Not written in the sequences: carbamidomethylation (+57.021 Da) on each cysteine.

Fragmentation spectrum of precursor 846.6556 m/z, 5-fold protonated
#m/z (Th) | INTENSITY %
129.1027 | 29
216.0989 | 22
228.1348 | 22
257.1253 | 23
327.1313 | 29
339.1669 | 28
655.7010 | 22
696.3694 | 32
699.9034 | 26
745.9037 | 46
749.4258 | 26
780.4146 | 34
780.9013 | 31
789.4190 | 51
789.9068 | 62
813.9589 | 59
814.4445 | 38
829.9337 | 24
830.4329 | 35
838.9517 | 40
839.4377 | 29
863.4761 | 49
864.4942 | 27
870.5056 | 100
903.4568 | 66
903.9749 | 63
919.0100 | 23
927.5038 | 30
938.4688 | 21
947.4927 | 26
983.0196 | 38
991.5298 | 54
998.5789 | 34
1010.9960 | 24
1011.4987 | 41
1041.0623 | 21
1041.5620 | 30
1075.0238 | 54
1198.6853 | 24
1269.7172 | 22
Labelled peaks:
ion	m/z
y8	870.5056
y13²⁺	699.9034
y14²⁺ +V	749.4258
y15²⁺ +E	813.9589
b11²⁺	696.3694
b12²⁺ +V	745.9037
b13²⁺ +S	789.4190
b14²⁺ +V	838.9517
y17-NH3²⁺	919.0100
b13-H2O²⁺	780.4146
b13-NH3²⁺	780.9013
b14-NH3²⁺	830.4329
b16-NH3²⁺	938.4688
internal SQ	216.0989
internal QV	228.1348
internal QQ	257.1253
Candidate: KLHEEELRDLQVSVESQQVQQVEVEATVKPELTAALR 90%
Share of listed intensity explained: 41%; Backbone bonds with an ion: 8 of 36; Precursor neutral mass: 4228.242 Da; Residues whose order the peaks leave open: K1-Q11, E15-V22, E25-K29, P30-R37

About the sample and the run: Taxonomy: Homo sapiens. Sample details: clinical group: histologically normal; time: adult; material: spinal cord; extract: SDS-PAGE gel protein fractionation; method: gel fractionation, LTQ Orbitrap Elite; fraction: 13. Cleavage enzyme: trypsin. The data were collected using HCD fragmentation.